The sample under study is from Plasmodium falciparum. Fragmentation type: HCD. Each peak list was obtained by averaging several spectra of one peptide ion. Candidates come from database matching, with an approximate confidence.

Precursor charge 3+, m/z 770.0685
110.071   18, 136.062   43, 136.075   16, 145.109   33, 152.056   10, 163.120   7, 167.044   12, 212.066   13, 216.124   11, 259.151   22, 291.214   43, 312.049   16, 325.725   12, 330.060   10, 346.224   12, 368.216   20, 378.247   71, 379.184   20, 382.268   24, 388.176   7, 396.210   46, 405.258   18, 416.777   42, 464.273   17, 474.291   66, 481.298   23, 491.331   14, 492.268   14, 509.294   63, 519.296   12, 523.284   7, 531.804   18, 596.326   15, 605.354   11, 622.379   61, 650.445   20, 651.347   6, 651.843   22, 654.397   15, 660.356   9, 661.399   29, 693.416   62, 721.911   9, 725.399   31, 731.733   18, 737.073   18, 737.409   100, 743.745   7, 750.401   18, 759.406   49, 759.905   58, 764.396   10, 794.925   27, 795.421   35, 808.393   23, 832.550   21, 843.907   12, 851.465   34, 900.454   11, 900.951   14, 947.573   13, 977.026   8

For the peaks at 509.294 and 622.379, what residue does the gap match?
Between the peaks lies a gap of 113.085, matching leucine or isoleucine (L/I), for which the residue mass is 113.084.

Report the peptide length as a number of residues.
16 residues in total.

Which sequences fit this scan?
[iTRAQ4plex]-NHILAPTQEDDS[Phospho]IK[iTRAQ4plex]SK[iTRAQ4plex] [high, 99%]

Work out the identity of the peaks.
110.071: imm. H
145.109: tag ion
259.151: b1
291.214: y1
325.725: y3(2+)
368.216: a2
378.247: y2
379.184: b2-17
382.268: y4(2+)
396.210: b2
416.777: y5-98(2+)
474.291: y6-98(2+)
481.298: a3
492.268: b3-17
509.294: b3
523.284: y6(2+)
531.804: y7-98(2+)
596.326: y8-98(2+)
605.354: b4-17
622.379: b4
650.445: y3
660.356: y9-98(2+)
693.416: b5
737.409: p-98(3+)
759.406: y11-98(2+)
759.905: y11-98(2+) isotope
764.396: p-17(3+)
794.925: y12-98(2+)
795.421: y12-98(2+) isotope
808.393: y11(2+)
832.550: y5-98
843.907: y12(2+)
851.465: y13-98(2+)
900.454: y13(2+)
900.951: y13(2+) isotope
947.573: y6-98

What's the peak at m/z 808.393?
That's y11(2+) at m/z 808.393, in other words the last 11 residues (PTQEDDSIKSK), charge 2+.

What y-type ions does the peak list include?
y1, y2, y3, y4, y6, y11, y12 and y13.